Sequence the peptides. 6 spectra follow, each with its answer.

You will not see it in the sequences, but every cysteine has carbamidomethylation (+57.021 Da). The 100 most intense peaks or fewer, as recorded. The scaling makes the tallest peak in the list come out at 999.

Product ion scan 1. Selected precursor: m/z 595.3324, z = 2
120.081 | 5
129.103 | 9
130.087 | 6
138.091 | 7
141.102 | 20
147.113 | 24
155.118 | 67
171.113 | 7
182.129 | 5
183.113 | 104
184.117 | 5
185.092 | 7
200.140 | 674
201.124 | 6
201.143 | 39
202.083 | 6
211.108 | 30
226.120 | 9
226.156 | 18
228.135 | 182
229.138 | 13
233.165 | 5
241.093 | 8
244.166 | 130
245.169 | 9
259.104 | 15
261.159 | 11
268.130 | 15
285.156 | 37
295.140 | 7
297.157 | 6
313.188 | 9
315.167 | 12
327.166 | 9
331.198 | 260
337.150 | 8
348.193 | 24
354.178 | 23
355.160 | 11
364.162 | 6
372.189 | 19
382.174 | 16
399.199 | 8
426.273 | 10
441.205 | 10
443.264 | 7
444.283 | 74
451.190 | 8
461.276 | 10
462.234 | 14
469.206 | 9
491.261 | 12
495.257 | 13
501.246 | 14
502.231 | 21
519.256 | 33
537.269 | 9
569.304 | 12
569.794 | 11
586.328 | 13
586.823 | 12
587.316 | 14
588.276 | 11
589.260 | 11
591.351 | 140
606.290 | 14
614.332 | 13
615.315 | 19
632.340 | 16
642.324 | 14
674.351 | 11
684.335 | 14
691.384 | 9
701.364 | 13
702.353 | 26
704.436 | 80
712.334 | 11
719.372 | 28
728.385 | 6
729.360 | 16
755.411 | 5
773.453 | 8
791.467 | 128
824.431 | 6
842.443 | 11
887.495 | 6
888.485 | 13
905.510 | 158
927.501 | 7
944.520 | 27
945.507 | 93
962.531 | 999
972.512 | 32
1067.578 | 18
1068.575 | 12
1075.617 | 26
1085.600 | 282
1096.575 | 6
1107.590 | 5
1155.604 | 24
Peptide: NLGNSLFISPK [confident]
PTMs: none
Molecular formula: C54H88N14O16
Intensity explained: 79%
Interpreted peaks: 120.081 is F immonium, 129.103 is y1-H2O, 130.087 is y1-NH3, 147.113 is y1, 171.113 is LG internal, 183.113 is SL-H2O internal, 184.117 is SL-H2O internal M+1, 185.092 is SP internal, 200.140 is a2, 201.124 is SL internal, 201.143 is a2 M+1, 202.083 is NS internal, 211.108 is b2-NH3, 226.156 is y2-H2O, 228.135 is b2, 229.138 is b2 M+1, 233.165 is LF-CO internal, 241.093 is GNS-H2O internal, 244.166 is y2, 245.169 is y2 M+1, 259.104 is GNS internal, 261.159 is LF internal, 268.130 is b3-NH3, 285.156 is b3, 297.157 is NSL-H2O internal, 313.188 is y3-H2O, 315.167 is NSL internal, 331.198 is y3, 348.193 is SLF internal, 372.189 is LGNS internal, 382.174 is b4-NH3, 399.199 is b4, 426.273 is y4-H2O, 444.283 is y4, 461.276 is SLFI internal, 462.234 is NSLF internal, 469.206 is b5-NH3, 586.328 is precursor-H2O^2, 591.351 is y5, 704.436 is y6, 729.360 is b7-NH3, 773.453 is y7-H2O, 791.467 is y7, 842.443 is b8-NH3, 887.495 is y8-H2O, 888.485 is y8-NH3, 905.510 is y8, 944.520 is y9-H2O, 945.507 is y9-NH3, 962.531 is y9, 1075.617 is y10

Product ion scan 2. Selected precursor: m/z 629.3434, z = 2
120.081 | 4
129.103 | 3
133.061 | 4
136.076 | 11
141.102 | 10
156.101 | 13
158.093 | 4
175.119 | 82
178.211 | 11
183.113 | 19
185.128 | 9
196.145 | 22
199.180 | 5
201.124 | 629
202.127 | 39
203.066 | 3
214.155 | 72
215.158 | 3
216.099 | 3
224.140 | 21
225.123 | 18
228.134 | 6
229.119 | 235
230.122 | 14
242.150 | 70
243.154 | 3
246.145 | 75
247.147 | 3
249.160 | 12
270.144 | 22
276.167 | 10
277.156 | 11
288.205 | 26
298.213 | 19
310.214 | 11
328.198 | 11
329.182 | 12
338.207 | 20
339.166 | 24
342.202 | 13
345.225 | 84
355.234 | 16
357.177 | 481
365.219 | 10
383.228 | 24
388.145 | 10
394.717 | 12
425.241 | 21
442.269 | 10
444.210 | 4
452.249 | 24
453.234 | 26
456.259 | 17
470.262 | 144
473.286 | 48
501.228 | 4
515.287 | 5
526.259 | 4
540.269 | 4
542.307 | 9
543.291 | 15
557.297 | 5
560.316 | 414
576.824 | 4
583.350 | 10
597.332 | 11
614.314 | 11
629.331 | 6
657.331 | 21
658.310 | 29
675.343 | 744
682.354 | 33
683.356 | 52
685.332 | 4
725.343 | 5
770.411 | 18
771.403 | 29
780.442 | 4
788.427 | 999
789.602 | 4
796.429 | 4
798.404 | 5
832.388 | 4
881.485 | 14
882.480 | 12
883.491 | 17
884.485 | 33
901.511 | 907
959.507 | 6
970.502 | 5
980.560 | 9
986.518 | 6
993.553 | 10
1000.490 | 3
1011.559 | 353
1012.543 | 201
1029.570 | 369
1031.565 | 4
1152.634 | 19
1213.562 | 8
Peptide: DIQLLDSQGIR [confident]
PTMs: none
Molecular formula: C53H92N16O19
Intensity explained: 90%
Interpreted peaks: 158.093 is y1-NH3, 175.119 is y1, 201.124 is a2, 202.127 is a2 M+1, 203.066 is DS internal, 214.155 is IQ-CO internal, 215.158 is IQ-CO internal M+1, 216.099 is SQ internal, 229.119 is b2, 230.122 is b2 M+1, 242.150 is IQ internal, 243.154 is IQ internal M+1, 288.205 is y2, 328.198 is y3-NH3, 329.182 is a3, 339.166 is b3-H2O, 342.202 is LLD internal, 345.225 is y3, 355.234 is IQL internal, 357.177 is b3, 388.145 is DSQG internal, 394.717 is y7^2, 442.269 is a4, 444.210 is LDSQ internal, 452.249 is b4-H2O, 453.234 is b4-NH3, 456.259 is y4-NH3, 470.262 is b4, 473.286 is y4, 515.287 is y9^2, 542.307 is y5-H2O, 543.291 is y5-NH3, 560.316 is y5, 583.350 is b5, 657.331 is y6-H2O, 658.310 is y6-NH3, 675.343 is y6, 770.411 is y7-H2O, 771.403 is y7-NH3, 788.427 is y7, 884.485 is y8-NH3, 901.511 is y8, 1011.559 is y9-H2O, 1012.543 is y9-NH3, 1029.570 is y9

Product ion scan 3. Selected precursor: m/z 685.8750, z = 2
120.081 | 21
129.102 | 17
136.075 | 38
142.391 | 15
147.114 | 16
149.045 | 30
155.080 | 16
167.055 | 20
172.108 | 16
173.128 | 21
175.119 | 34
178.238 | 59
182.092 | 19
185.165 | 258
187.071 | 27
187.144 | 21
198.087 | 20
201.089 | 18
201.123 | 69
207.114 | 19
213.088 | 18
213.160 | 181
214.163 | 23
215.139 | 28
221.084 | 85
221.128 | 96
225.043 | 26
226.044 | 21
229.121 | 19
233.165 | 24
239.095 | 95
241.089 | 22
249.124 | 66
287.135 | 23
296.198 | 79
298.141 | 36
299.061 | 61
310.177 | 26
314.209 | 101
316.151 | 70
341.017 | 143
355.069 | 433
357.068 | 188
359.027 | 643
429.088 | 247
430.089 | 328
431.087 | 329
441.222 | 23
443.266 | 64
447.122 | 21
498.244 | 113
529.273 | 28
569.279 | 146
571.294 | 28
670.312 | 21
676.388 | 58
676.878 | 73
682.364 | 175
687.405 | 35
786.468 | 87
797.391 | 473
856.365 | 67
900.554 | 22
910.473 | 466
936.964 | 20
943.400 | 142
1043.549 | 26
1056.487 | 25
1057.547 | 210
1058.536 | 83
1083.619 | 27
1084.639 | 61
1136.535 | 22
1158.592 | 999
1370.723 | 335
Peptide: VITFIDLAGHER [confident]
PTMs: none
Molecular formula: C62H99N17O18
Intensity explained: 48%
Interpreted peaks: 120.081 is F immonium, 175.119 is y1, 185.165 is a2, 187.144 is IT-CO internal, 201.123 is ID-CO internal, 213.160 is b2, 214.163 is b2 M+1, 215.139 is IT internal, 221.128 is TF-CO internal, 229.121 is ID internal, 249.124 is TF internal, 287.135 is y2-NH3, 296.198 is b3-H2O, 314.209 is b3, 441.222 is y3, 443.266 is b4-H2O, 498.244 is y4, 529.273 is y9^2, 569.279 is y5, 571.294 is y10-NH3^2, 676.878 is precursor-H2O^2, 682.364 is y6, 797.391 is y7, 910.473 is y8, 1057.547 is y9, 1158.592 is y10

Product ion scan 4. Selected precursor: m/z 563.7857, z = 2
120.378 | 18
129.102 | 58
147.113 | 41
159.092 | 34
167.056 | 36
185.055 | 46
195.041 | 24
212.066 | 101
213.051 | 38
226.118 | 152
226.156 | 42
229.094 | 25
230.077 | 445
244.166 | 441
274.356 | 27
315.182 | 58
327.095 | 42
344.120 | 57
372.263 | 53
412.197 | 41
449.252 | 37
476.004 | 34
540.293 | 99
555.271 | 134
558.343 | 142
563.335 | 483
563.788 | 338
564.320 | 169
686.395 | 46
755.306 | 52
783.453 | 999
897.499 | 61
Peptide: DNNPQWKPK [confident]
PTMs: none
Molecular formula: C50H75N15O15
Intensity explained: 81%
Interpreted peaks: 129.102 is y1-H2O, 147.113 is y1, 159.092 is W immonium, 212.066 is b2-H2O, 213.051 is b2-NH3, 226.118 is PQ internal, 226.156 is y2-H2O, 229.094 is NN internal, 230.077 is b2, 244.166 is y2, 315.182 is WK internal, 327.095 is b3-NH3, 344.120 is b3, 372.263 is y3, 412.197 is PQW internal, 449.252 is y7^2, 540.293 is PQWK internal, 555.271 is precursor-NH3^2, 558.343 is y4, 563.788 is precursor^2, 686.395 is y5, 755.306 is b6, 783.453 is y6, 897.499 is y7

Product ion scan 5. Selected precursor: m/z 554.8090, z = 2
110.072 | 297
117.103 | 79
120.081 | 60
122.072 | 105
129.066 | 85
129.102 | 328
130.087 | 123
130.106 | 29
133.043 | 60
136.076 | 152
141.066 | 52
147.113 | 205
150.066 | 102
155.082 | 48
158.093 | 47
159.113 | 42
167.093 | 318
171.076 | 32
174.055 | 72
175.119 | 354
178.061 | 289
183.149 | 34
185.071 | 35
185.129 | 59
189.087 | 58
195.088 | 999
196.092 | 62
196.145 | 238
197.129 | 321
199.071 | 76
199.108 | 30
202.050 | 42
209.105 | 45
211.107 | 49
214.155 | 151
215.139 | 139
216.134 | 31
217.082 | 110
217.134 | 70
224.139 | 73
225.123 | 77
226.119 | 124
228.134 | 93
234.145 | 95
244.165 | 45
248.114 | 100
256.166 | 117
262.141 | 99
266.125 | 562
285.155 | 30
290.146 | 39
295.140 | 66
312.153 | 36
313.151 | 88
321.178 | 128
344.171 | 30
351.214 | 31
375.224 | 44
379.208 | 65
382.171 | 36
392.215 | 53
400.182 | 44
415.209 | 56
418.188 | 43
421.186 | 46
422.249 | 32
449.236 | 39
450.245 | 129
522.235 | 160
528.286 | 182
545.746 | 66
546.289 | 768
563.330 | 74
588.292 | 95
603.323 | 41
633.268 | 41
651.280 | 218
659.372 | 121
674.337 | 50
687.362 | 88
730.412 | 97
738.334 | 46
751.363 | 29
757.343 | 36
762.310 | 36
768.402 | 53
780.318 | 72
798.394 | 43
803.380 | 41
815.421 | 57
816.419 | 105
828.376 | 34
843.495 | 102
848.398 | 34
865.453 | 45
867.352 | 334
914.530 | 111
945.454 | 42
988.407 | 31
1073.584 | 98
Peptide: GHALALPGASSK [confident]
PTMs: none
Molecular formula: C48H81N15O15
Intensity explained: 49%
Interpreted peaks: 110.072 is H immonium, 129.066 is GA internal, 129.102 is y1-H2O, 130.087 is y1-NH3, 130.106 is y1-H2O M+1, 147.113 is y1, 155.082 is PG internal, 167.093 is a2, 185.129 is AL internal, 195.088 is b2, 196.092 is b2 M+1, 209.105 is HA internal, 216.134 is y2-H2O, 226.119 is PGA internal, 234.145 is y2, 248.114 is b3-H2O, 256.166 is ALA internal, 266.125 is b3, 313.151 is PGAS internal, 321.178 is y3, 351.214 is a4, 379.208 is b4, 392.215 is y4, 400.182 is PGASS internal, 422.249 is y9^2, 449.236 is y5, 450.245 is b5, 546.289 is y6, 563.330 is b6, 659.372 is y7, 730.412 is y8, 843.495 is y9, 914.530 is y10

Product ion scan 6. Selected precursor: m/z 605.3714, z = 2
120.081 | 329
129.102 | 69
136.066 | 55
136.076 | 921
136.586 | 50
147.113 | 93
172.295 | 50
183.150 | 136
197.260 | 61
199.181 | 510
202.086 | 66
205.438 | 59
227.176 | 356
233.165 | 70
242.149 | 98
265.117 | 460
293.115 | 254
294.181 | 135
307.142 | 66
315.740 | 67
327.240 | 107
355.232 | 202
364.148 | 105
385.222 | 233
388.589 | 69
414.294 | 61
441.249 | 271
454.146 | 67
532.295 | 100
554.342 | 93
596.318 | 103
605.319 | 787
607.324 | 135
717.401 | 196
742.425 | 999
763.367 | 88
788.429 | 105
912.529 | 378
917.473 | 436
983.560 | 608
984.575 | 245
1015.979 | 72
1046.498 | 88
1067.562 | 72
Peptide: LLAGLPLFHTK [confident]
PTMs: none
Molecular formula: C59H96N14O13
Intensity explained: 44%
Interpreted peaks: 120.081 is F immonium, 129.102 is y1-H2O, 147.113 is y1, 199.181 is a2, 227.176 is b2, 242.149 is LAG internal, 327.240 is a4, 355.232 is b4, 385.222 is y3, 532.295 is y4, 596.318 is PLFHT internal, 742.425 is y6, 912.529 is y8, 983.560 is y9

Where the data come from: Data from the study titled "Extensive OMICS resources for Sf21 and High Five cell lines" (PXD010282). The study's record names Spodoptera frugiperda and Trichoplusia ni. Proteins were cut into peptides with trypsin. Processing: isotope clusters collapsed and converted to charge 1; other peaks left as measured.